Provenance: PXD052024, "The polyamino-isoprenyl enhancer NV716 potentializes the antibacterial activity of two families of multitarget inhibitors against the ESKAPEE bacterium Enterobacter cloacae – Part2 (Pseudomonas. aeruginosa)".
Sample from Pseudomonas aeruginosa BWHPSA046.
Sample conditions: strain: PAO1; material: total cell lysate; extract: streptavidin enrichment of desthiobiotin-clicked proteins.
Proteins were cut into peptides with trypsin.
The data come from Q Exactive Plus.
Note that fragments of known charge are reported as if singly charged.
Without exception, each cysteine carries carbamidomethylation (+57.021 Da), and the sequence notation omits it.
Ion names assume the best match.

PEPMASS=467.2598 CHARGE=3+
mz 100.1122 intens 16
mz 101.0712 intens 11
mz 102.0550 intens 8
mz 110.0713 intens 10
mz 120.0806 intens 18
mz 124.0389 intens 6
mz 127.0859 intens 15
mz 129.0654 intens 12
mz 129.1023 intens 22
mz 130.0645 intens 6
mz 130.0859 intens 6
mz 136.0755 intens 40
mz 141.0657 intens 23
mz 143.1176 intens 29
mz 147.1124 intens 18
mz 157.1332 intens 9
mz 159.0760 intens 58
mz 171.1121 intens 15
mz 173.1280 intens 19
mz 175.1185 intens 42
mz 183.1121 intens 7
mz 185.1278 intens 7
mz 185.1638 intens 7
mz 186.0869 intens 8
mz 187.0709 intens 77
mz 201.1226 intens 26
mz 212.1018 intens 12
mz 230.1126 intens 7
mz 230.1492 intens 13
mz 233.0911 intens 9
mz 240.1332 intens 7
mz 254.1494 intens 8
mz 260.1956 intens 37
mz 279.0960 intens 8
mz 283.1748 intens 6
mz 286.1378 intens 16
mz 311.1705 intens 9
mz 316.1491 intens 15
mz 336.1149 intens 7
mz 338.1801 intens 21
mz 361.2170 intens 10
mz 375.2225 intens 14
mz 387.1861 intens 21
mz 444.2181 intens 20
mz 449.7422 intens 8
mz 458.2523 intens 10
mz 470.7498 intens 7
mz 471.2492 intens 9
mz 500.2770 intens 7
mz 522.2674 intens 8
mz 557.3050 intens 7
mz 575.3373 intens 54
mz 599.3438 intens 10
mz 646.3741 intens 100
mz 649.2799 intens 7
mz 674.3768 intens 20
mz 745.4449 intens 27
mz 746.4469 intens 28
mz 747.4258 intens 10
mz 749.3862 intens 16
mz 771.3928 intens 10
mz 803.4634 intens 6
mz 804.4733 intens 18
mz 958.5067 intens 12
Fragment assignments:
mz,ion
175.12,y1 +R
361.22,y3 +SV
958.51,y9
129.07,b2 +GA
230.11,b3 +T
470.75,y9-18^2
212.10,b3-18
311.17,b4-18
101.07,a2
Suggested sequence: GATVLPNGTGK[+43.0058]SVR
Match probability: 35%
Measured neutral mass: 1398.758 Da